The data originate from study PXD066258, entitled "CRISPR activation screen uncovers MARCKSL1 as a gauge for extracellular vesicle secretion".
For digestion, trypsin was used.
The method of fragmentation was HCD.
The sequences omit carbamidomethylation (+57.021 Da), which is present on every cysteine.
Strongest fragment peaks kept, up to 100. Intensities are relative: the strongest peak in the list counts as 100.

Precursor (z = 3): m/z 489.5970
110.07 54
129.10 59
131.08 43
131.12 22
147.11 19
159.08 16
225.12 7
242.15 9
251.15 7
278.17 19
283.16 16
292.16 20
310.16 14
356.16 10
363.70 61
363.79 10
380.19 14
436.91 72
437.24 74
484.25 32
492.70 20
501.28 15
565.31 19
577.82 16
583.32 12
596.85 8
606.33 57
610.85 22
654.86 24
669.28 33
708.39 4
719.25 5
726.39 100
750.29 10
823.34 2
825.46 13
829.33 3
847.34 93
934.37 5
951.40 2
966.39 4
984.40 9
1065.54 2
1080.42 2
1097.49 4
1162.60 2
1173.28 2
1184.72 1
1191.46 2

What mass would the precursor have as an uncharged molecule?
1465.769 Da, which is the difference m/z − 1.00728 multiplied by 3.

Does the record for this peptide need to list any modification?
Yes. To report: biotinylation on K12.

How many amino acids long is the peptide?
Length: 13 residues.

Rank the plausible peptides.
SAPGGGSKVPQK[+226.0776]K - 0.90

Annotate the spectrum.
147.11 y1+; 501.28 y2+; 726.39 y4+; 363.70 y4++; 825.46 y5+; 577.82 y9++; 606.33 y10++; 654.86 y11++; 436.91 y11+++; 159.08 b2+; 129.10 y1-H2O+; 708.39 y4-H2O+; 131.08 a2+; 356.16 internal PGGGS; 484.25 internal PGGGSK; 437.24 y11+++ M+1